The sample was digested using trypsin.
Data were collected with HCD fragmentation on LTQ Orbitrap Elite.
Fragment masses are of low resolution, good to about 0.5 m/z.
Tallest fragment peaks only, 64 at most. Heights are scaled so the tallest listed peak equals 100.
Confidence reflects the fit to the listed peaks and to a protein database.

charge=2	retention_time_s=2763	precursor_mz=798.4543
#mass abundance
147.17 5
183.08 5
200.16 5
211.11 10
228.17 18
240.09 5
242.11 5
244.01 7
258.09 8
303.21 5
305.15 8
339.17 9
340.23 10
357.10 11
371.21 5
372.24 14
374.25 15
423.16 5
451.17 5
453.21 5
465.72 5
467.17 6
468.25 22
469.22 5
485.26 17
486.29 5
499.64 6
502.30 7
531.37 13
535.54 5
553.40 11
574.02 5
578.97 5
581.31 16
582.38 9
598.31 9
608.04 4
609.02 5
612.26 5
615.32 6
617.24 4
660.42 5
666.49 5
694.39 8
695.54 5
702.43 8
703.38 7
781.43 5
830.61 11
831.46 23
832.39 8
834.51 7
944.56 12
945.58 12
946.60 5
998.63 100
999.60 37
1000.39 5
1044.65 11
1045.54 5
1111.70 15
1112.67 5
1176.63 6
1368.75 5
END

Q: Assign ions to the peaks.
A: 147.17 is y1 | 211.11 is b2-17 | 228.17 is b2 | 305.15 is y3 | 339.17 is b3-18 | 340.23 is b3-17 | 357.10 is b3 | 467.17 is b4-18 | 468.25 is b4-17 | 469.22 is b4-17 M+1 | 485.26 is b4 | 486.29 is b4 M+1 | 531.37 is y5 | 581.31 is b5-17 | 598.31 is b5 | 660.42 is y6 | 830.61 is y8 | 998.63 is y10 | 999.60 is y10 M+1 | 1111.70 is y11 | 1112.67 is y11 M+1 | 1368.75 is y13

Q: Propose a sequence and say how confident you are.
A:
  LNEQLPAGIEILSAK	99%

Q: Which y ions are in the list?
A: y1, y3, y5, y6, y8, y10, y11 and y13.

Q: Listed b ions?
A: b2, b3, b4 and b5.

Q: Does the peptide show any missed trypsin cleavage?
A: No missed sites.